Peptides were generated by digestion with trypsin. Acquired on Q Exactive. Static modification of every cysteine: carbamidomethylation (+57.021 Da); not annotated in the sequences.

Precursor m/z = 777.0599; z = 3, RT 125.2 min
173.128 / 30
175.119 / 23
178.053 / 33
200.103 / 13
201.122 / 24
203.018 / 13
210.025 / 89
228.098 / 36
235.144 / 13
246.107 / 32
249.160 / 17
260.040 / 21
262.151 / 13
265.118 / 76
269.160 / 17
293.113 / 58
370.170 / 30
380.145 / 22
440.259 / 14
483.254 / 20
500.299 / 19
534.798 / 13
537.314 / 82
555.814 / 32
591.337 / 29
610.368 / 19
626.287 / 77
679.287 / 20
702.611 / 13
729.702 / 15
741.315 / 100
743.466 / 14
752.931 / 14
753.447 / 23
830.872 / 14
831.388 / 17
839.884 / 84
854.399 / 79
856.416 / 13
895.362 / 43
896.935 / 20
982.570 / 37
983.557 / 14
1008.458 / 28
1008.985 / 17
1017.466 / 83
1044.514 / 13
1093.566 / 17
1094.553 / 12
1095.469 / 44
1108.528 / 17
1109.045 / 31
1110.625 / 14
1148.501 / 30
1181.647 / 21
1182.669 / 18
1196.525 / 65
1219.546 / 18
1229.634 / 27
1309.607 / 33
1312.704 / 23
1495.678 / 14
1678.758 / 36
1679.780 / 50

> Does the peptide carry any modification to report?
The answer is no.

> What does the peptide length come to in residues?
20 residues.

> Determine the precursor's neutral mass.
(m/z − 1.00728) × 3 = 2328.158 Da.

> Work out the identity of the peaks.
mz,ion
175.119,y1
262.151,y2
626.287,y5
741.315,y6
854.399,y7
1017.466,y8
1148.501,y9
1219.546,y10
1108.528,y19^2+
201.122,b2
982.570,b9
1110.625,b10
555.814,b10^2+
1181.647,b11
591.337,b11^2+
1312.704,b12
173.128,a2

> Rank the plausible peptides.
ISLLQREAAQAMYIDSYNSR
Confidence: firm, 99%